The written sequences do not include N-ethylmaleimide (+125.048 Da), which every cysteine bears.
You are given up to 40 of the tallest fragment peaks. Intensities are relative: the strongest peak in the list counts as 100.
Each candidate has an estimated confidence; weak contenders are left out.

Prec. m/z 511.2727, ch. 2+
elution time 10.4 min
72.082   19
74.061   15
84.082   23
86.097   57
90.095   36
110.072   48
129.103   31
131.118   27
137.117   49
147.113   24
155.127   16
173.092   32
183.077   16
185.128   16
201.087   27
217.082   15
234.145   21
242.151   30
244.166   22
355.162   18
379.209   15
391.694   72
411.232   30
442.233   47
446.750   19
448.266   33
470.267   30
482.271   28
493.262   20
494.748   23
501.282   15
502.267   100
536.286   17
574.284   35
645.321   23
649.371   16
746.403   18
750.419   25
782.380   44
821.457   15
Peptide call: EAATLNM(+15.99)KK (prob. 0.99)
Matched intensity: 40%; Bonds covered: 6 of 8; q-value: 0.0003; Source protein: Serine/threonine-protein phosphatase PP2A 65 kDa regulatory subunit (Pp2A-29B, P36179); Taxon: Drosophila melanogaster; Order taken from the database: N6-K8
Marked peaks:
72.082   19 (n/a)
74.061   15 (immonium T)
84.082   23 (immonium K-NH3)
86.097   57 (immonium L/I)
90.095   36 (n/a)
110.072   48 (n/a)
129.103   31 (y1-H2O)
131.118   27 (n/a)
137.117   49 (n/a)
147.113   24 (y1)
155.127   16 (n/a)
173.092   32 (a2)
183.077   16 (b2-H2O)
185.128   16 (n/a)
201.087   27 (b2)
217.082   15 (n/a)
234.145   21 (n/a)
242.151   30 (n/a)
244.166   22 (n/a)
355.162   18 (b4-H2O)
379.209   15 (n/a)
391.694   72 (n/a)
411.232   30 (y7++)
442.233   47 (n/a)
446.750   19 (y8++)
448.266   33 (n/a)
470.267   30 (n/a)
482.271   28 (n/a)
493.262   20 (n/a)
494.748   23 (n/a)
501.282   15 (n/a)
502.267   100 (precursor-H2O++)
536.286   17 (y4)
574.284   35 (n/a)
645.321   23 (n/a)
649.371   16 (y5)
746.403   18 (n/a)
750.419   25 (y6)
782.380   44 (n/a)
821.457   15 (y7)

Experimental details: The sample derives from Drosophila melanogaster. Sample conditions: strain: S2R+; material: cells; silac mix: Hakai knockdown (heavy) vs lacZ control knockdown (light), forward. Cleavage enzyme: trypsin. The spectra come from Q Exactive Plus, and fragmentation was by HCD.